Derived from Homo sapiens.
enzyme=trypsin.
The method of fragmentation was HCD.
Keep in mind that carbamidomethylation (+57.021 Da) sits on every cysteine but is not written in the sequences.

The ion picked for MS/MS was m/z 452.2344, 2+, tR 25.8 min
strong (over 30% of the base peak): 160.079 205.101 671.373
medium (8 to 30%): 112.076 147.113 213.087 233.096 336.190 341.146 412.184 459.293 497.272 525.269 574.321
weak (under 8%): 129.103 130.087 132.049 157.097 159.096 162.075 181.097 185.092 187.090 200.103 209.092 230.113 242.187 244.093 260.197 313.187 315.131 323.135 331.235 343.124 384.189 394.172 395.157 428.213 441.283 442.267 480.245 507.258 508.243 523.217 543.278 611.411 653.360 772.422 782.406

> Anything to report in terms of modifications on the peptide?
No, none to report.

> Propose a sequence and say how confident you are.
MTPDQALK (99%)

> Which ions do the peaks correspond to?
147.113 → y1
260.197 → y2
331.235 → y3
459.293 → y4
574.321 → y5
671.373 → y6
336.190 → y6²⁺
772.422 → y7
233.096 → b2
129.103 → y1-H2O
130.087 → y1-NH3
242.187 → y2-H2O
441.283 → y4-H2O
442.267 → y4-NH3
653.360 → y6-H2O
205.101 → a2
185.092 → int. PD-CO
200.103 → int. QA
213.087 → int. PD
244.093 → int. DQ
313.187 → int. QAL
315.131 → int. DQA
341.146 → int. PDQ
412.184 → int. PDQA
428.213 → int. DQAL
525.269 → int. PDQAL

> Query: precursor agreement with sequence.
Expected m/z 452.2339; deviation +1.2 ppm.

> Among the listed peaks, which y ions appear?
y1, y2, y3, y4, y5, y6 and y7.

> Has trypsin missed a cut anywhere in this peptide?
No missed sites.